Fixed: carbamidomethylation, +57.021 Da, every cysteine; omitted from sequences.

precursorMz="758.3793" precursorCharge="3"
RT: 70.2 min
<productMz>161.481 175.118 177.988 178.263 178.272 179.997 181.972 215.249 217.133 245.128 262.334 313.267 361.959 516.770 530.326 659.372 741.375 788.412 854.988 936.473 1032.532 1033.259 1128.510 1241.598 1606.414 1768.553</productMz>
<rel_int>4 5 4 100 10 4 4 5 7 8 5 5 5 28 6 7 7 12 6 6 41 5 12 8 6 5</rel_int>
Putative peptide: ADGTGPTKGDVEIPFEEILER, fairly high
Calculated monoisotopic mass: 2272.1223 Da
Precursor error: -2.7 ppm
Order not fixed by the main ion series: A1-E12, P14-F15, I18-E20
Identified fragments: 175.12 [y1]; 516.77 [y8++]; 530.33 [y4]; 659.37 [y5]; 788.41 [y6]; 1032.53 [y8]; 1128.51 [b12]; 1241.60 [b13]

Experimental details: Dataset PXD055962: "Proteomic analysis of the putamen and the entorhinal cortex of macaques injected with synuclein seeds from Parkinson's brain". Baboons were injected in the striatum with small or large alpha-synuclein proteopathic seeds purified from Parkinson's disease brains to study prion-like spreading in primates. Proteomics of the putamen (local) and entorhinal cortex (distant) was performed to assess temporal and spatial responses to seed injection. Recorded for this sample: organism: Papio (baboon). The protein sample was treated with trypsin for digestion. Note that the data were acquired on Orbitrap Fusion Lumos with HCD fragmentation.